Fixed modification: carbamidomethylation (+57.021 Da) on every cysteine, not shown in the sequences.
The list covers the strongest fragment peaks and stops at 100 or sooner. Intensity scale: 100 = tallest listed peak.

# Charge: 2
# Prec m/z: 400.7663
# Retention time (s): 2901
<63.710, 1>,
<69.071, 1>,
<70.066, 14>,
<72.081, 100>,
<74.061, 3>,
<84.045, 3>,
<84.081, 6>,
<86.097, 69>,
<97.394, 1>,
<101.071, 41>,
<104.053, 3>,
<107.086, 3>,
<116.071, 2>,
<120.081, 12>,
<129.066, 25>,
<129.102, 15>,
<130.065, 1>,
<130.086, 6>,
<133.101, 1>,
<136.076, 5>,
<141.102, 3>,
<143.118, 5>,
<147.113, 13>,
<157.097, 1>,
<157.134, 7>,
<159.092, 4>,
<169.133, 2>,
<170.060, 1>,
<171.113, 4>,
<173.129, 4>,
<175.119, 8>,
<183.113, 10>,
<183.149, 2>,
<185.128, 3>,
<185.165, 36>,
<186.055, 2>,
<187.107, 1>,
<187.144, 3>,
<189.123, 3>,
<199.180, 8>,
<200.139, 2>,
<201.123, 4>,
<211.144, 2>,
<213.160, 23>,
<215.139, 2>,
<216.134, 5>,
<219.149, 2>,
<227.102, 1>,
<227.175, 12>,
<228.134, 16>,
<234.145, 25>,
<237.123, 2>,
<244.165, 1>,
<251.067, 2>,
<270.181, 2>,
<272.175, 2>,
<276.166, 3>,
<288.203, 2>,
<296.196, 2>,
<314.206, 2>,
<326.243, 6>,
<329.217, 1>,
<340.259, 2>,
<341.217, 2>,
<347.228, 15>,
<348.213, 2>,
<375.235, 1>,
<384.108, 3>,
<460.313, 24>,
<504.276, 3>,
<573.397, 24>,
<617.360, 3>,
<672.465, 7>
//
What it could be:
1. QVIILSK (0.50)
2. GAVLLLSK (0.40)
Another sequence also explains some of the peaks.
Peaks accounted for for the first candidate: y1 (147.113), y2 (234.145), y3 (347.228), y4 (460.313), y5 (573.397), y6 (672.465), b2 (228.134), b3 (341.217), y1-H2O (129.102), y1-NH3 (130.086), y2-H2O (216.134), y3-H2O (329.217), a1 (101.071), a2 (200.139), int. LS-CO (173.129), int. LS-H2O (183.113), int. VI-CO (185.165), int. II-CO (199.180), int. LS (201.123), int. VI (213.160), int. II (227.175), int. ILS-H2O (296.196), int. ILS (314.206), int. VII (326.243), int. IIL (340.259), imm(V) (72.081), imm(Q-NH3) (84.045), imm(K-NH3) (84.081), imm(L/I) (86.097)

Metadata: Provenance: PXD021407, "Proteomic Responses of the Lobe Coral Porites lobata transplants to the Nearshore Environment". Material from Porites lobata was analysed. Sample details: material: coral fragment; extract: host S9 post-mitochondrial protein fraction, tryptic digest. Digested with trypsin. Precursors were fragmented using HCD; instrument: Q Exactive.